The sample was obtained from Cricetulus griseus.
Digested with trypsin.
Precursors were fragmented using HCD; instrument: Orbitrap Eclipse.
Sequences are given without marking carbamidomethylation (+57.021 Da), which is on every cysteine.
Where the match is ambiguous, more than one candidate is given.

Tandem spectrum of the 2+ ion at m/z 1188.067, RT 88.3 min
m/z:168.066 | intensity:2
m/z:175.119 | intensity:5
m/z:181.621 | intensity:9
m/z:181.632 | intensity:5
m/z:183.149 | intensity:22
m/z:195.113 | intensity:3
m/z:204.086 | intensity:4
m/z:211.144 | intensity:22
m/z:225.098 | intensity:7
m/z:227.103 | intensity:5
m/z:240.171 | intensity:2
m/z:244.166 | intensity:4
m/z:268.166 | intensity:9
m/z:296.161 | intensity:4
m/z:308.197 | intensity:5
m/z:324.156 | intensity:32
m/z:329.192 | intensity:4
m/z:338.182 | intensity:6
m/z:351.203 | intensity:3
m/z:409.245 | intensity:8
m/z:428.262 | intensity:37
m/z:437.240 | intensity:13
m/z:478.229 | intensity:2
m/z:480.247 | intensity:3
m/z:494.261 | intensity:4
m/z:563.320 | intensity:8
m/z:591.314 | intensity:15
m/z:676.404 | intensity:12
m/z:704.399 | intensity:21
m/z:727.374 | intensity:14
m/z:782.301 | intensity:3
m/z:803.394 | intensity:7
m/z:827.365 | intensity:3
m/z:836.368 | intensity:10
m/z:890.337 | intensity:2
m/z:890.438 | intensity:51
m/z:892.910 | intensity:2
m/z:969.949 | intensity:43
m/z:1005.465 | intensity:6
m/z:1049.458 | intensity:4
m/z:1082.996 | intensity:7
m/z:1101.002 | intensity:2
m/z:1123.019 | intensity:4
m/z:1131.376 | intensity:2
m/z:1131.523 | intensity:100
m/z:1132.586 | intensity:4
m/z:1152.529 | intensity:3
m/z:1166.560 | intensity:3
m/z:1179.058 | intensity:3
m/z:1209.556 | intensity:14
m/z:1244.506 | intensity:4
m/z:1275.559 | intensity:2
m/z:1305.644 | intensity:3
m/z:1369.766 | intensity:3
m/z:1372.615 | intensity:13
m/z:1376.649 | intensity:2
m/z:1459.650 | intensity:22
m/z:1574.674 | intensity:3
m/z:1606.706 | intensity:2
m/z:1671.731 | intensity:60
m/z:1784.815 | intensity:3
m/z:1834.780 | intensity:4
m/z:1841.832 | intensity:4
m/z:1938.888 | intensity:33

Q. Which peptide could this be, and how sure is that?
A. LPPEPGLPDSYGFDYPSDVGPR
Assignment confidence: 99%

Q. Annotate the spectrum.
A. 175.12 -> y1, 183.15 -> a2, 195.11 -> PP internal, 211.14 -> b2, 227.10 -> PE internal, 268.17 -> PGL internal, 308.20 -> b3, 324.16 -> PPE internal, 329.19 -> y3, 409.25 -> a4, 428.26 -> y4, 437.24 -> b4, 478.23 -> PPEPG internal, 480.25 -> PGLPD internal, 494.26 -> PEPGL internal, 563.32 -> a6, 591.31 -> b6, 676.40 -> a7, 704.40 -> b7, 727.37 -> y7, 827.37 -> y15-18(2+), 836.37 -> y15(2+), 890.44 -> y8, 892.91 -> y16(2+), 969.95 -> y18(2+), 1005.47 -> y9, 1083.00 -> y20(2+), 1123.02 -> y21-17(2+), 1131.52 -> y21(2+), 1152.53 -> y10, 1179.06 -> parent-18(2+), 1209.56 -> y11, 1372.62 -> y12, 1459.65 -> y13, 1574.67 -> y14, 1671.73 -> y15, 1784.82 -> y16, 1841.83 -> y17, 1938.89 -> y18

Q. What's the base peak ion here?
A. m/z 1131.523 is labelled y21(2+), which refers to the last 21 residues (PPEPGLPDSYGFDYPSDVGPR), charge 2+.

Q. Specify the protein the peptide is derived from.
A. Ribonucleoprotein PTB-binding 1 (I79_005885, G3H6D0), residues 577 to 598; the same sequence is also encoded elsewhere (other genes: 2).

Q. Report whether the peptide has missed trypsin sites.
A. Zero.

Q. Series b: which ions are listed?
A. b2, b3, b4, b6 and b7.